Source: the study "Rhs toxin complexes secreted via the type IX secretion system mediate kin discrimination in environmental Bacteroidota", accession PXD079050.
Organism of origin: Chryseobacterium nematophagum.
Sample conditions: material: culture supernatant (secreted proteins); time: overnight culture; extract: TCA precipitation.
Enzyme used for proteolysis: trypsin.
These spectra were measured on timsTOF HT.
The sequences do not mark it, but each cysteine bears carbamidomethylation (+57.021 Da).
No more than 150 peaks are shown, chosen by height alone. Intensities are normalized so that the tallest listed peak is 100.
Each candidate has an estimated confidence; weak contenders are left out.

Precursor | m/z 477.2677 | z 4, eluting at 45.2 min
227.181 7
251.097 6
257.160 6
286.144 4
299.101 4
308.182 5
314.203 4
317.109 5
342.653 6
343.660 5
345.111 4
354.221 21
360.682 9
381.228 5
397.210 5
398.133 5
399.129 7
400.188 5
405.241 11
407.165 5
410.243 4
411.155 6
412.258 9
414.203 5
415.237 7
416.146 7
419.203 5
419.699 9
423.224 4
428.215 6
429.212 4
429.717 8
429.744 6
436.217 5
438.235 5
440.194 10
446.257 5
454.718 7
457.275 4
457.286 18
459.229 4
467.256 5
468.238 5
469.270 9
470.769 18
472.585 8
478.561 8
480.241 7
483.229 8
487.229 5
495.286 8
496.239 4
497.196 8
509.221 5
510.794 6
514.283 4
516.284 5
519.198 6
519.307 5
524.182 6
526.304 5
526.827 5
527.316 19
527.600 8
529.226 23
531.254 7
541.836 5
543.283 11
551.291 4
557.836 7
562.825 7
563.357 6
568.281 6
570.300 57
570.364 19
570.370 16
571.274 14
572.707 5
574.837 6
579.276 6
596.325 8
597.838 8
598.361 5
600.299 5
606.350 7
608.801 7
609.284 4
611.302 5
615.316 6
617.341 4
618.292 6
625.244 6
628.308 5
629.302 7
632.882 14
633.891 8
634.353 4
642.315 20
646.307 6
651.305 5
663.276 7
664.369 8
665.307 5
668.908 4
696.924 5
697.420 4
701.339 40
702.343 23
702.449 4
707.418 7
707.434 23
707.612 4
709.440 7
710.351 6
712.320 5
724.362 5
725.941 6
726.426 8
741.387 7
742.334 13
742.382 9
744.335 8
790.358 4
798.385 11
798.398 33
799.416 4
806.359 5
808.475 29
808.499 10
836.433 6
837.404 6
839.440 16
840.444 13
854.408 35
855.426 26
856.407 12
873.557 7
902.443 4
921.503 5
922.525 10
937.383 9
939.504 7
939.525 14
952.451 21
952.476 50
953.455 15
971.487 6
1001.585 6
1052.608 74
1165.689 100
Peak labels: y4 (457.286), y5 +L (570.370), y6 +H (707.434), y6++ (354.221), y7 +T (808.475), y8 +M (939.525), y9 +L (1052.608), y10 +I (1165.689), y11++ +V (632.882), y13++ +GA (696.924), b6 (571.274), b7 +A (642.315), b8 +V (741.387), y8-H2O (921.503), y10-NH3++ (574.837), b5-H2O (496.239), a3 (314.203), a6 (543.283), y13++ iso1 (697.420)
Hits:
1) ILDDGGAVILMTHLGRPK (near certain)
Formula: C84H144N24O24S; Calculated mass: 1905.0506 Da; Share of listed intensity explained: 26%; Backbone bonds with an ion: 10 of 17; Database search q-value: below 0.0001; Protein match: Phosphoglycerate kinase (pgk, A0A3M7LE31); Residues: 46-63; Protein's organism: Chryseobacterium nematophagum; Neutral mass: 1905.042 Da; Stretches of unproven order: I1-G5, G15-K18